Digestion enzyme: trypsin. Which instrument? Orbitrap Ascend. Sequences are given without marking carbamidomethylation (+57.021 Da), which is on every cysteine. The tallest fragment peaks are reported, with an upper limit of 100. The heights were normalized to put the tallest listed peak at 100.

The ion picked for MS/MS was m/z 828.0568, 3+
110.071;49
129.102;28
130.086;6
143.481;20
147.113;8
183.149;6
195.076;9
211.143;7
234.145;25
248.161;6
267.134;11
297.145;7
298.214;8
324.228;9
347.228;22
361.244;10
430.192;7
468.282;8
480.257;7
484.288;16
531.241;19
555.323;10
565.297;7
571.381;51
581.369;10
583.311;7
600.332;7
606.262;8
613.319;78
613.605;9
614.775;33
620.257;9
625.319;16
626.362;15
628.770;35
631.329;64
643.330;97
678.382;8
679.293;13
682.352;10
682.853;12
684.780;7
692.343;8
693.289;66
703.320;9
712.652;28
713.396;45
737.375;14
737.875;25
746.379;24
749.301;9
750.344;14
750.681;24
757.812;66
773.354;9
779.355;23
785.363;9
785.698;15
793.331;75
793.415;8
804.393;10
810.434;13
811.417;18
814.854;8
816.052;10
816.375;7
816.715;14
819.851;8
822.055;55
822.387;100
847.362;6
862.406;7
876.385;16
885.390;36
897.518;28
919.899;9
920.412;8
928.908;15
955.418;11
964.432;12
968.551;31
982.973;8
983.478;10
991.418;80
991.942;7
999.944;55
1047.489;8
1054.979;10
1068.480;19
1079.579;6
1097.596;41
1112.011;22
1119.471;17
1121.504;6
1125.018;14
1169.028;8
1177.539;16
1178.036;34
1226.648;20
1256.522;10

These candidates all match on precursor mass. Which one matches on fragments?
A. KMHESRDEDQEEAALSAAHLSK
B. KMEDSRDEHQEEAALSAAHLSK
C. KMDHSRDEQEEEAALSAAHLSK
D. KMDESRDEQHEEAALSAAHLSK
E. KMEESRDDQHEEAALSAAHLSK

Pick E, KMEESRDDQHEEAALSAAHLSK.

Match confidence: very strong
What each peak is: 147.113 y1; 234.145 y2; 347.228 y3; 484.288 y4; 555.323 y5; 626.362 y6; 713.396 y7; 897.518 y9; 968.551 y10; 1097.596 y11; 1226.648 y12; 682.352 y13++; 746.379 y14++; 982.973 y18++; 1047.489 y19++; 1112.011 y20++; 1177.539 y21++; 785.363 y21+++; 876.385 b7; 991.418 b8; 1119.471 b9; 1256.522 b10; 628.770 b10++; 693.289 b11++; 757.812 b12++; 793.331 b13++; 885.390 b15++; 928.908 b16++; 964.432 b17++; 999.944 b18++; 1068.480 b19++; 1125.018 b20++; 129.102 y1-H2O; 130.086 y1-NH3; 1079.579 y11-H2O; 737.375 y14-H2O++; 737.875 y14-NH3++; 1169.028 y21-NH3++; 620.257 b10-NH3++; 684.780 b11-NH3++; 749.301 b12-NH3++; 819.851 b14-H2O++; 919.899 b16-H2O++; 955.418 b17-H2O++; 822.055 p-H2O+++; 822.387 p-NH3+++; 110.071 Imm-H; 682.853 y13++ iso1; 785.698 y21+++ iso1; 983.478 y18++ iso1; 1178.036 y21++ iso1